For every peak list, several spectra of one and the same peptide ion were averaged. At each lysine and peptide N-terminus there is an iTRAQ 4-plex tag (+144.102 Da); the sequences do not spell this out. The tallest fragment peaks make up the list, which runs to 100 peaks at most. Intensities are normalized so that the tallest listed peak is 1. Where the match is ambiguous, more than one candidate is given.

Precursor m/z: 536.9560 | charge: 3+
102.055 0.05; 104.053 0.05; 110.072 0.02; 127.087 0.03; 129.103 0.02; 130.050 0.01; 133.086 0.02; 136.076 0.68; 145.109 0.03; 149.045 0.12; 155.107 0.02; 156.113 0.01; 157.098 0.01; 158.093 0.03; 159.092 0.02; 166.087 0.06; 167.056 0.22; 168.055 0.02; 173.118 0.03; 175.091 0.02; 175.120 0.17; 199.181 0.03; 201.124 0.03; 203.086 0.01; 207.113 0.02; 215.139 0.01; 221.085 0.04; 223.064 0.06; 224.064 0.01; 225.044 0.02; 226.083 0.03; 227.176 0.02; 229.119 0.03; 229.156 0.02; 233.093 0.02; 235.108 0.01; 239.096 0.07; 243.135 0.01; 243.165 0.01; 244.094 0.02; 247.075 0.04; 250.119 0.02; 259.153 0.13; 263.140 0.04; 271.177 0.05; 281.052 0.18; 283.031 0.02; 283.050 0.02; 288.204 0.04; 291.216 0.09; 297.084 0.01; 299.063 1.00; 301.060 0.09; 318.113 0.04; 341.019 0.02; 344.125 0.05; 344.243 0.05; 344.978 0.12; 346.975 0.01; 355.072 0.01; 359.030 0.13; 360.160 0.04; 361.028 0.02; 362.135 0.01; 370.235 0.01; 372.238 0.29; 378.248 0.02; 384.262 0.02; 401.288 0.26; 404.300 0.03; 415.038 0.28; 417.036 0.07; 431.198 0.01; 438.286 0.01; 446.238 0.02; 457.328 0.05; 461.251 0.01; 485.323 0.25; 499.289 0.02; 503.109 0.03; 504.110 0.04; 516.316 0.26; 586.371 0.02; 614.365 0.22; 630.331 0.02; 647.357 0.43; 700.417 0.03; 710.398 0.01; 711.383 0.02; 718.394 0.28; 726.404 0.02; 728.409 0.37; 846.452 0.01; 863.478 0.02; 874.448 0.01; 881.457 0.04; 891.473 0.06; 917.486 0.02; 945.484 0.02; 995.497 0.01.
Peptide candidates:
1. NILENYAMDLLR, probability 0.99
Calculated monoisotopic mass: 1607.8463 Da; Matched intensity: 57%; Order not shown by the fragments: none
Labelled peaks:
136.08 immonium Y
647.36 y5
728.41 b5
372.24 b2
718.39 y6
401.29 y3
516.32 y4
485.32 b3
614.37 b4
175.12 y1
259.15 b1
891.47 b6
104.05 immonium M
271.18 y2-NH3
344.24 a2
457.33 a3
102.06 immonium E
288.20 y2
318.11 internal AMD
360.16 internal MDL
247.08 internal MD
881.46 y7
201.12 internal DL-CO
226.08 internal EN-H2O
145.11 cleaved tag
229.12 internal DL
199.18 internal IL-CO
158.09 y1-NH3
700.42 a5
175.09 internal AM-CO
207.11 internal YA-CO
863.48 a6
711.38 b5-NH3
227.18 internal IL
384.26 y3-NH3
499.29 y4-NH3
244.09 internal EN
586.37 a4
630.33 y5-NH3
945.48 b7-NH3
235.11 internal YA
995.50 y8
215.14 internal LE-CO
710.40 b5-H2O
203.09 internal AM
243.14 internal LE
431.20 internal AMDL
874.45 b6-NH3

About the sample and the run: The sample originates from Plasmodium falciparum. The fragmentation method was HCD.